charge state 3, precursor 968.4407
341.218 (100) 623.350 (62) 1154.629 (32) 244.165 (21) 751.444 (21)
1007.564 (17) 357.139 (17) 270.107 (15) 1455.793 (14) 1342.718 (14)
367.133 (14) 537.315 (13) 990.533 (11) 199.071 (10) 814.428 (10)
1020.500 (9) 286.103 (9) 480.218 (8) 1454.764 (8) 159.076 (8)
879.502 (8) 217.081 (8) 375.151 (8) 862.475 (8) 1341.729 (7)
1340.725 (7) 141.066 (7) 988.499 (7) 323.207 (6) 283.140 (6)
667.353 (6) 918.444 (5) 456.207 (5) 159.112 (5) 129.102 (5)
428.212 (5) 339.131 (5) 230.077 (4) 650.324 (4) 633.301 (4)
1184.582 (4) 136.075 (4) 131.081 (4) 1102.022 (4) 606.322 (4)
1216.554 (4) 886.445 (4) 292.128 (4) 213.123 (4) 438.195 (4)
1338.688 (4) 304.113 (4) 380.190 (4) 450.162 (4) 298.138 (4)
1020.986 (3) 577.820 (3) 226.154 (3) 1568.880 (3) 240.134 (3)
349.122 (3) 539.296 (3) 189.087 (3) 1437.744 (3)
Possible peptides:
1. ASQSLDYDGDSYMNWYQQKPGQPPK: 0.90
Mods: none
Monoisotopic mass: 2902.2868 Da
Error: +4.6 ppm
Backbone bonds with an ion: 7 of 24
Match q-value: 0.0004
Stretches of unproven order: A1-S2, Q3-Y16, P20-Q22, P24-K25
Peak labels: 129.102 -> y1-H2O+ | 131.081 -> a2+ | 136.075 -> Imm-Y | 141.066 -> b2-H2O+ | 159.076 -> b2+ | 226.154 -> y2-H2O+ | 244.165 -> y2+ | 270.107 -> b3-NH3+ | 283.140 -> PGQ internal | 292.128 -> YQ internal | 323.207 -> y3-H2O+ | 341.218 -> y3+ | 357.139 -> b4-NH3+ | 380.190 -> PGQP internal | 606.322 -> y6-NH3+ | 623.350 -> y6+ | 751.444 -> y7+ | 862.475 -> y8-NH3+ | 879.502 -> y8+ | 990.533 -> y9-NH3+ | 1007.564 -> y9+

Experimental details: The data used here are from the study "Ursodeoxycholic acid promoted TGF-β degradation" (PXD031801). The sample material stems from Mus musculus. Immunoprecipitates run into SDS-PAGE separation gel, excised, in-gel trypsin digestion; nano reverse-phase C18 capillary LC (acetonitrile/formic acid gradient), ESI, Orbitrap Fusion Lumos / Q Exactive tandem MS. The proteins had been digested by trypsin. Instrument used: Orbitrap Fusion Lumos. Fragmentation used: HCD.